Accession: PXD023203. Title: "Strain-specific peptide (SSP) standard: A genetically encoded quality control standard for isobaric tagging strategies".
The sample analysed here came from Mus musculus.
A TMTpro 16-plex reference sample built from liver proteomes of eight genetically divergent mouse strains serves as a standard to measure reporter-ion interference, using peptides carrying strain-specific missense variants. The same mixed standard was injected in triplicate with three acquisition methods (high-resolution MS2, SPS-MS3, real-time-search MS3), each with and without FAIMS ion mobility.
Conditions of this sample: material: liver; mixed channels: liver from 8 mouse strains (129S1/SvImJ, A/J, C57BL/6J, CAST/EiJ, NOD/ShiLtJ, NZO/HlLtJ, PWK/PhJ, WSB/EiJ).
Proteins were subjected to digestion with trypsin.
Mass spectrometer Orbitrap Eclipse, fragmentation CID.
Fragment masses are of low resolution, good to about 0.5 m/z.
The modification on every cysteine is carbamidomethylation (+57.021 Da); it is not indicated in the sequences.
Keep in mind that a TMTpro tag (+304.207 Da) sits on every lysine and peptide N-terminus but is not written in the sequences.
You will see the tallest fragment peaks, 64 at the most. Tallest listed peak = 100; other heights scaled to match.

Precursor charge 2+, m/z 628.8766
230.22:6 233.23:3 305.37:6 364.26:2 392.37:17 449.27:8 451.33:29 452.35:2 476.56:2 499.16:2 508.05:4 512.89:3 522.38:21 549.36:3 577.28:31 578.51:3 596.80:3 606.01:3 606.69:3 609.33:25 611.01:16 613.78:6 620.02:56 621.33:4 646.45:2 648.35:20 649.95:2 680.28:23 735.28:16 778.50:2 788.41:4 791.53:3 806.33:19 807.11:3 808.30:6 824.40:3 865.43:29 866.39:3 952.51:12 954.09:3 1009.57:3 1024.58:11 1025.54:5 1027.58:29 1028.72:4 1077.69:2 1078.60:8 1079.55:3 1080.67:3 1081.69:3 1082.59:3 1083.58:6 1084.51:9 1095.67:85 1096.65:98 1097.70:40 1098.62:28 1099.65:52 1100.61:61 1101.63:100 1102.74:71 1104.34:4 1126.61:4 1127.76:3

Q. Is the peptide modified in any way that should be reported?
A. No modifications to list.

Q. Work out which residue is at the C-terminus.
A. Lysine, i.e. K.

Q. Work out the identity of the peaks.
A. [(364.26, "a1"), (392.37, "b1"), (449.27, "b2"), (451.33, "y1"), (452.35, "y1 M+1"), (522.38, "y2"), (549.36, "a3"), (577.28, "b3"), (609.33, "y3"), (620.02, "parent-18(2+)"), (648.35, "b4"), (680.28, "y4"), (735.28, "b5"), (788.41, "b6-18"), (806.33, "b6"), (808.30, "y5"), (865.43, "y6"), (866.39, "y6 M+1")]

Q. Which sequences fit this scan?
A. SGQASAK (99%)

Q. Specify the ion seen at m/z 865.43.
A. The peak at m/z 865.43 is the ion y6, which here means the last 6 residues (GQASAK), charge 1+.

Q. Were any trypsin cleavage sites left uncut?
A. No, none.

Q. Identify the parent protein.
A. Peroxisomal bifunctional enzyme (Ehhadh, Q9DBM2), residues 349 to 355.